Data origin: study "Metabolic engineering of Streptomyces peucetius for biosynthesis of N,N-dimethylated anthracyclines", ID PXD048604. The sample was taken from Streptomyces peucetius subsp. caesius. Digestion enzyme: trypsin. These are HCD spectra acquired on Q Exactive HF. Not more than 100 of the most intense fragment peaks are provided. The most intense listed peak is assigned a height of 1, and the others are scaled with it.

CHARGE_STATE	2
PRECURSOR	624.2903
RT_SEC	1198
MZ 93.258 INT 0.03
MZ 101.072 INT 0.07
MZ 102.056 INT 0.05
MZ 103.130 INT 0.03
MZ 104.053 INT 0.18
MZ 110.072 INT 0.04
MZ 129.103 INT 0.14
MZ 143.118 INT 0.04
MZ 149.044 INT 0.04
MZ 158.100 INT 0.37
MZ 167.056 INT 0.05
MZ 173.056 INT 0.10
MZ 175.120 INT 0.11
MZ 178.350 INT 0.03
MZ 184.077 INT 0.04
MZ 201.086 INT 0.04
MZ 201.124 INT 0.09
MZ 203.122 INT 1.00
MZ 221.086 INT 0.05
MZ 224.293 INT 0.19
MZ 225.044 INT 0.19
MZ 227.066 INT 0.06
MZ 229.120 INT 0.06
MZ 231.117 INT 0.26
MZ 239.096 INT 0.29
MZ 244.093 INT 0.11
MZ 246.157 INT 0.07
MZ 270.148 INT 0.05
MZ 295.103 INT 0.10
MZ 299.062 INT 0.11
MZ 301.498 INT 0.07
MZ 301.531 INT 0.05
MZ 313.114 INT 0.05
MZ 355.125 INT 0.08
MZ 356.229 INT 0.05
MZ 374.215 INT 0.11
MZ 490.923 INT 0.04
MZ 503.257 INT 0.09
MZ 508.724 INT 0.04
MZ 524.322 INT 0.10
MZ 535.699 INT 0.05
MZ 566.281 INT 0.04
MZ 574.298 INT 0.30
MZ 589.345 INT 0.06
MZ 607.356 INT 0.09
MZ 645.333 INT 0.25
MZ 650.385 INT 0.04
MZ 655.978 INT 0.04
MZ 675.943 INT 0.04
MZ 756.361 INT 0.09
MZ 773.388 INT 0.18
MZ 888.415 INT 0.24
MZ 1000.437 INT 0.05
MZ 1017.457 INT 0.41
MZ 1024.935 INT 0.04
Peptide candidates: {"MVEDQAAEQAR": "secure, 99%"}
PTMs: none
Precursor mass error: +3.9 ppm
Share of listed intensity explained: 57%
Cleavages seen: 9 of 10
Measured neutral mass: 1246.566 Da
Peak assignments: {"101.07": "imm Q", "102.06": "imm E", "104.05": "imm M", "175.12": "y1", "201.09": "int(AE)", "201.12": "int(VE-CO)", "203.12": "a2", "229.12": "int(VE)", "231.12": "b2", "244.09": "int(DQ)", "246.16": "y2", "374.22": "y3", "503.26": "y4", "574.30": "y5", "645.33": "y6", "756.36": "y7-NH3", "773.39": "y7", "888.42": "y8", "1000.44": "y9-NH3", "1017.46": "y9"}